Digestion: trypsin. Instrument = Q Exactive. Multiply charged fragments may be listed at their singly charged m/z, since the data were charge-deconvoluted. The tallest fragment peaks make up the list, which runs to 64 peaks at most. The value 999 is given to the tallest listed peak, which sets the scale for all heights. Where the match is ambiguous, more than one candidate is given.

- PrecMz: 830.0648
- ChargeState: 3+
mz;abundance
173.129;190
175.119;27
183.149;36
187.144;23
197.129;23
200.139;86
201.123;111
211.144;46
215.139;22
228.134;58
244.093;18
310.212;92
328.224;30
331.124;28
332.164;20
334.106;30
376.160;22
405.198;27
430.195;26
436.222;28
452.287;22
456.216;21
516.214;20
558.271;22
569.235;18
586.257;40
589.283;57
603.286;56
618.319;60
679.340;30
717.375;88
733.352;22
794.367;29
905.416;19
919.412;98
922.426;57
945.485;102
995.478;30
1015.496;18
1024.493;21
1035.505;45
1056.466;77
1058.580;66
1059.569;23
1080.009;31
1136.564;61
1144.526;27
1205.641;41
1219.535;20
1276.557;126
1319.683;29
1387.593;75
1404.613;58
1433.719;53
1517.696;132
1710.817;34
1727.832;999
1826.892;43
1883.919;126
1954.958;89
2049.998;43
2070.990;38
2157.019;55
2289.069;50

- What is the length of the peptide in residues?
  23 residues long.

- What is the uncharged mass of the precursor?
  Neutral mass = 3 × (m/z − 1.00728) = 2487.173 Da.

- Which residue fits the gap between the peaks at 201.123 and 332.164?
  Gap of 131.041 observed, consistent with residue mass 131.040 for methionine (M).

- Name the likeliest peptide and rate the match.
  SIMSDAGVPIIQGYHGEDQSVER
Assignment confidence: almost certain

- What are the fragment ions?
  173.129 a(2), 175.119 y(1), 183.149 PI-CO internal, 197.129 VP internal, 201.123 b(2), 211.144 PI internal, 228.134 AGV internal, 244.093 DQ internal, 310.212 VPI internal, 331.124 DQS internal, 332.164 b(3), 334.106 MSD internal, 430.195 DQSV internal, 452.287 PIIQ internal, 516.214 b(5)-H2O, 618.319 y(5), 733.352 y(6), 919.412 y(8), 1035.505 y(19)++, 1056.466 y(9), 1144.526 y(21)++, 1219.535 y(10), 1276.557 y(11), 1387.593 y(12)-NH3, 1404.613 y(12), 1517.696 y(13), 1710.817 y(15)-NH3, 1727.832 y(15), 1826.892 y(16), 1883.919 y(17), 1954.958 y(18), 2157.019 y(20)